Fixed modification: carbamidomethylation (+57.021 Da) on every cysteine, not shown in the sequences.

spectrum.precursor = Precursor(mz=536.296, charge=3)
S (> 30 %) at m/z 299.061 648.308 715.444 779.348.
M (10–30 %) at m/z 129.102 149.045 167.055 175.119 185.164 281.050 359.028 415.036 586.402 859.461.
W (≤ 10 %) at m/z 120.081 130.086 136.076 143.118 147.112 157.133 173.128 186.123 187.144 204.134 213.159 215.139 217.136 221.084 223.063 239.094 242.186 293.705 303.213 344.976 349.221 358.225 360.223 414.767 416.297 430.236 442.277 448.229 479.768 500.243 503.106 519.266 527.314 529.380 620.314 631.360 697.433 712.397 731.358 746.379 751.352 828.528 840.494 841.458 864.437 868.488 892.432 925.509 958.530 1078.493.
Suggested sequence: RQYAEMIEGILKR
Certainty: confident
Modifications: none | Chemical formula: C70H119N21O20S | Theoretical neutral mass: 1605.8661 Da | Matched intensity: 37% | Bond coverage: 10 of 12 | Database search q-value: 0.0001
Fragment assignments: 175.12 y1, 303.21 y2, 416.30 y3, 529.38 y4, 586.40 y5, 293.71 y5++, 715.44 y6, 358.23 y6++, 828.53 y7, 414.77 y7++, 448.23 b3, 519.27 b4, 648.31 b5, 779.35 b6, 892.43 b7, 1078.49 b9, 697.43 y6-H2O, 349.22 y6-H2O++, 620.31 a5, 751.35 a6, 864.44 a7, 136.08 imm(Y)

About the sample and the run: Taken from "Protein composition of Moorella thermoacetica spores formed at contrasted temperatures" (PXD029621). The sample comes from Moorella thermoacetica ATCC 39073. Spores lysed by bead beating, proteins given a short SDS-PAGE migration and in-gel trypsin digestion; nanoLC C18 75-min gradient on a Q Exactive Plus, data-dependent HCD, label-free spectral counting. Cleaved with trypsin. Spectra were recorded on Exactive Plus using HCD fragmentation.